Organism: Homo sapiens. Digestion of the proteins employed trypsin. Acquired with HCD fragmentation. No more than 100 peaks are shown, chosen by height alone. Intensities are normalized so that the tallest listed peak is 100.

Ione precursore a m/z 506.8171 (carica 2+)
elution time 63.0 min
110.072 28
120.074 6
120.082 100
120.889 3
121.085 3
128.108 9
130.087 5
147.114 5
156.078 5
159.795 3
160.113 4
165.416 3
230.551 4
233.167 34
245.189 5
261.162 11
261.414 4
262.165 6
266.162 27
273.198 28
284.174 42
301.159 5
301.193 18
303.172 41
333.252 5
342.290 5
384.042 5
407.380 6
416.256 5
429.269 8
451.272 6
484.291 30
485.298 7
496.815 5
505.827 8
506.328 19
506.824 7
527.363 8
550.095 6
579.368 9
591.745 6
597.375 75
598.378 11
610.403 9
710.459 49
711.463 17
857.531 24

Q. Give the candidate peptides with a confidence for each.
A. [Acetyl]-LFLLTVHK
Chance of being right: 99%
Lower-ranked matches: none

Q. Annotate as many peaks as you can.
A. [(110.072, "immonium H"), (120.082, "immonium F"), (121.085, "immonium F M+1"), (128.108, "a(1)"), (130.087, "y(1)-NH3"), (147.114, "y(1)"), (233.167, "internal FL-CO"), (261.162, "internal FL"), (266.162, "y(2)-H2O"), (284.174, "y(2)"), (303.172, "b(2)"), (416.256, "b(3)"), (429.269, "y(7)^2"), (451.272, "internal LTVH"), (484.291, "y(4)"), (485.298, "y(4) M+1"), (579.368, "y(5)-H2O"), (597.375, "y(5)"), (598.378, "y(5) M+1"), (710.459, "y(6)"), (711.463, "y(6) M+1"), (857.531, "y(7)")]

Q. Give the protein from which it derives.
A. Tyrosine-protein kinase BTK (BTK, Q06187), residues 29 to 36.

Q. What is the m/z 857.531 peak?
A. The peak at m/z 857.531 comes from y(7), that is, the last 7 residues (FLLTVHK), charge 1+.